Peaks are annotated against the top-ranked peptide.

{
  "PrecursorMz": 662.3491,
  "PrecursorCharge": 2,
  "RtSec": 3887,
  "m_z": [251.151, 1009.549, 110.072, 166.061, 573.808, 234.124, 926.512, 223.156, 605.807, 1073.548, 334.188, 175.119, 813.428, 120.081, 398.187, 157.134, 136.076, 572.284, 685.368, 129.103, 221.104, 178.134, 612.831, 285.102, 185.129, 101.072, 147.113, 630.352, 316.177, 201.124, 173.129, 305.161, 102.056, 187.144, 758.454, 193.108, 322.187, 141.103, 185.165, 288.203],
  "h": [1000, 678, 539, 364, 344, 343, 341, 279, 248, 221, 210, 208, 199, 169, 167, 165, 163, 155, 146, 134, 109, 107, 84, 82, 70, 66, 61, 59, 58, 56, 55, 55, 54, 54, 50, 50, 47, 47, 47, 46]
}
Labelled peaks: 175.119 y(1) +R | 322.187 y(2) +F | 572.284 y(4) +SY | 685.368 y(5) +I | 813.428 y(6) +Q | 926.512 y(7) +L | 1073.548 y(8) +M[Oxidation] | 605.807 y(9)++ +H | 251.151 b(2) +LH | 398.187 b(3) +M[Oxidation] | 305.161 y(2)-NH3 | 1009.549 y(8)-CH4SO | 573.808 y(9)-CH4SO++ | 334.188 b(3)-CH4SO | 223.156 a(2) | 630.352 prec-CH4SO++ | 173.129 int. IS-CO | 201.124 int. IS | 285.102 int. HM[Oxidation] | 101.072 imm(Q) | 110.072 imm(H) | 120.081 imm(F) | 136.076 imm(Y)
Top candidate: LHM[Oxidation]LQISYFR (99%)
Modified residues: oxidation on M3; Calculated mass: 1322.6805 Da; Error: +2.4 ppm; Explained intensity: 75%; Bonds covered: 8 of 9; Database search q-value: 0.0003; From protein: Endothelial protein C receptor (PROCR, Q9UNN8); Location: 28-37; Protein's organism: Homo sapiens

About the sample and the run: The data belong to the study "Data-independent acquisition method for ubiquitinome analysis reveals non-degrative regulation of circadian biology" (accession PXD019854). Organism of origin: Homo sapiens. Sample details: strain: U2OS; material: cells; treatment: MG132 (proteasome inhibitor); dose: 10 µM; time: 4 h; medium: DMEM with 10% fetal bovine serum; extract: diGly (K-ε-GG) antibody enrichment; fraction: pool P2. The digesting enzyme was trypsin. Acquisition: HCD on Q Exactive.